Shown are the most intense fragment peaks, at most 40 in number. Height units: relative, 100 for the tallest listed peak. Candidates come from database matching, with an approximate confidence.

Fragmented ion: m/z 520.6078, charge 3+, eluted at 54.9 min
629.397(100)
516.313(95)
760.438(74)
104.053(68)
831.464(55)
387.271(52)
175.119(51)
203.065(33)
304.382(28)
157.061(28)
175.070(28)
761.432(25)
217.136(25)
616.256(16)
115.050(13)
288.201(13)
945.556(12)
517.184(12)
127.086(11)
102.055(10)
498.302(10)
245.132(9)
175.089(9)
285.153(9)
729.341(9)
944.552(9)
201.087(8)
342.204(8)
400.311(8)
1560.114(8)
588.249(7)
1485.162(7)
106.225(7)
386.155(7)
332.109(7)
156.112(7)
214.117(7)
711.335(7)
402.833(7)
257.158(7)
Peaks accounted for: y5 629.40, y4 516.31, y6 760.44, imm M 104.05, y7 831.46, y3 387.27, y1 175.12, b2 203.07, a2 175.07, int. ML-CO 217.14, b7 616.26, int. GG 115.05, y2 288.20, b6 517.18, imm E 102.06, y4-H2O 498.30, int. ML 245.13, int. AGGV 285.15, b8 729.34, y8 944.55, int. EA 201.09, int. LEV 342.20, b3 332.11, int. GGV 214.12, b8-H2O 711.34
Candidate peptides:
#1 SDEAGGVLAMLEVIR [99%]
PTMs: none
Elemental formula: C66H114N18O23S
Theoretical neutral mass: 1558.8025 Da
Share of listed intensity explained: 80%

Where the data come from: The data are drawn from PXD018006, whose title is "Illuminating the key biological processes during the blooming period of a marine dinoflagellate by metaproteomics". Taxon: Prorocentrum donghaiense. Recorded for this sample: material: cells (field phytoplankton); setting: coastal sea, dinoflagellate bloom area; extract: tryptic peptides, high-pH reversed-phase fraction. Digestion was done with trypsin. MS/MS on Q Exactive HF, fragmentation by HCD.